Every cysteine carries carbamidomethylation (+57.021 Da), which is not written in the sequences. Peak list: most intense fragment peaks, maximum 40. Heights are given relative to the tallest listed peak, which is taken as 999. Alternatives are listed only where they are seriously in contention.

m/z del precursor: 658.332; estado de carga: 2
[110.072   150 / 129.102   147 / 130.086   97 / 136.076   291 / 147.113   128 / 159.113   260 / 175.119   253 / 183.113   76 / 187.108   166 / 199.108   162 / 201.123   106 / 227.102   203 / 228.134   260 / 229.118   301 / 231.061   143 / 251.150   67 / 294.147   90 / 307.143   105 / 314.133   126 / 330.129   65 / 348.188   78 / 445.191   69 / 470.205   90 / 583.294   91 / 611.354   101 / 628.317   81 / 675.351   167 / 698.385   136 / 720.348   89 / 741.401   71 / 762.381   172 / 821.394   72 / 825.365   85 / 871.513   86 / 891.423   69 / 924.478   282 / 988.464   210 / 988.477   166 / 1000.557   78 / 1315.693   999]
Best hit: LDVPESPANVM(ox)K
How sure: almost certain, 99%
Mods: oxidation on M11; Share of listed intensity explained: 33%; Order not shown by the fragments: L1-D2, P7-V10
Fragment matches: 147.11: y1; 294.15: y2; 675.35: y6; 762.38: y7; 891.42: y8; 988.48: y9; 229.12: b2; 129.10: y1-18; 130.09: y1-17; 611.35: y6-64; 698.39: y7-64; 924.48: y9-64; 201.12: a2; 314.13: int(PES)

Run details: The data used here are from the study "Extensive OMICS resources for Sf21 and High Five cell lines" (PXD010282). The study covers Spodoptera frugiperda and Trichoplusia ni. Sample details: strain: Sf21; material: cells; extract: tryptic peptides, high pH reversed-phase prefractionated; method: MaxQuant Andromeda peak list, HCD FTMS. Cleaved with trypsin. Fragment peaks have been charge-reduced to 1+ wherever their charge could be determined.